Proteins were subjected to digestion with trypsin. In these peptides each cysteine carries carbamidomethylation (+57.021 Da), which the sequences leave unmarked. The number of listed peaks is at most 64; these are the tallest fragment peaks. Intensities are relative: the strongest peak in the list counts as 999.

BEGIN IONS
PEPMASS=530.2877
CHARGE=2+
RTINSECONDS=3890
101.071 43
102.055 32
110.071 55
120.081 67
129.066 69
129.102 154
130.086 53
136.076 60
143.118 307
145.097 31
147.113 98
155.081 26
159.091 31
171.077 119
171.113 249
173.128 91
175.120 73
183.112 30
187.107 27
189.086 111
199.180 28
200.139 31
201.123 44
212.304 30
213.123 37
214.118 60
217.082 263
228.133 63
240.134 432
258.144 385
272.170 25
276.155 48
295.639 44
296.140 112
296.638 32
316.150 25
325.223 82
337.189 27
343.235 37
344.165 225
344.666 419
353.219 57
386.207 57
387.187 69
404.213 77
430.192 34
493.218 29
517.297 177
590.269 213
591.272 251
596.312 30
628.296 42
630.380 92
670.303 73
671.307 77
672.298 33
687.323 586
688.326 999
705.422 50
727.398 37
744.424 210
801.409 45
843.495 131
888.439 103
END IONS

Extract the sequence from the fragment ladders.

With a charge of 2+, the precursor at m/z 530.2877 amounts to 1058.561 Da as a neutral molecule.

Starting from water plus a proton (19.018), the y series reads from the C-terminus:
y1 147.113: +128.095 = K
y2 276.155: +129.042 = E
y3 404.213: +128.058 = Q
y4 517.297: +113.084 = L/I
y5 630.380: +113.083 = L/I
y6 744.424: +114.044 = N
y7 843.495: +99.071 = V
Intact peptide (MH+) less the final y ion: 216.07 = a gap that may be D + T, or E + S (this step gives no order)

Take a proton (1.007) as the start and read the b series from the N-terminus:
b2 217.082: +216.075 = a gap that may be D + T, or E + S (this step gives no order)
b3 316.150: +99.068 = V
b4 430.192: +114.042 = N

Together the steps give {216.075}VNLLQEK, with each open stretch written as its mass. Read L as L or I.

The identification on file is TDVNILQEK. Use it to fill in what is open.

216.075 Da is TD, whose residues add up to 216.075.
Total: 1058.561 Da calculated, 1058.561 Da from the precursor.

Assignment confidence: very high, 99%
Peak labels:
  101.071 imm. Q
  102.055 imm. E
  129.102 y1-18
  130.086 y1-17
  147.113 y1
  189.086 a2
  217.082 b2
  258.144 y2-18
  276.155 y2
  316.150 b3
  386.207 y3-18
  387.187 y3-17
  404.213 y3
  430.192 b4
  517.297 y4
  630.380 y5
  727.398 y6-17
  744.424 y6
  843.495 y7